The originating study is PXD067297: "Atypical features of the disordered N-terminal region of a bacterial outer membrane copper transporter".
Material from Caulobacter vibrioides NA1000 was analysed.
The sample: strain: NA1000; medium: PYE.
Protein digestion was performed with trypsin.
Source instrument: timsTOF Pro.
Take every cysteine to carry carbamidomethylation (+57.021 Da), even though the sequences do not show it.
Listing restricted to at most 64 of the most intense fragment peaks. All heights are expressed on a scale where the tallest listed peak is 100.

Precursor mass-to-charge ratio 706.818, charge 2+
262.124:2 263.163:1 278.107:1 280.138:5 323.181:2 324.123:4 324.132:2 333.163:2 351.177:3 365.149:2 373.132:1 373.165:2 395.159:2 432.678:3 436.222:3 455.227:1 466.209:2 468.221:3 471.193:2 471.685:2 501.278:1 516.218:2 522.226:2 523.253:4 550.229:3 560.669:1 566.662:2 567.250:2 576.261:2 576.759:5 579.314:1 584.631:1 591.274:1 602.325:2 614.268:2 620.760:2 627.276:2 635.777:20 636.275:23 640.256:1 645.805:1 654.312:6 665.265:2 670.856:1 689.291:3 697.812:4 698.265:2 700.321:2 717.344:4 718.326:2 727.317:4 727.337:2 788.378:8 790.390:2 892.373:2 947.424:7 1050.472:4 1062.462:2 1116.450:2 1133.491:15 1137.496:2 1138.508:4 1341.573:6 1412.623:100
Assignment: AAHADFNYSTGMK
Reliability: 99%
PTMs: none | Chemical formula: C61H89N17O20S | Explained intensity: 67% | Cleavages seen: 8 of 12 | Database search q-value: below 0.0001 | Protein's organism: Caulobacter vibrioides | Measured neutral mass: 1411.621 Da | Peptide ends: one end was not made by the enzyme
Assigned peaks: 436.222 (y4), 523.253 (y5), 947.424 (y8), 1062.462 (y9), 1133.491 (y10), 567.250 (y10²⁺), 635.777 (y11²⁺), 1341.573 (y12), 280.138 (b3), 351.177 (b4), 466.209 (b5), 727.317 (b7), 1116.450 (y10-NH3), 627.276 (y11-NH3²⁺), 333.163 (b4-H2O), 323.181 (a4), 697.812 (precursor-H2O²⁺), 1412.623 (precursor), 324.132 (internal HAD), 636.275 (y11²⁺+i)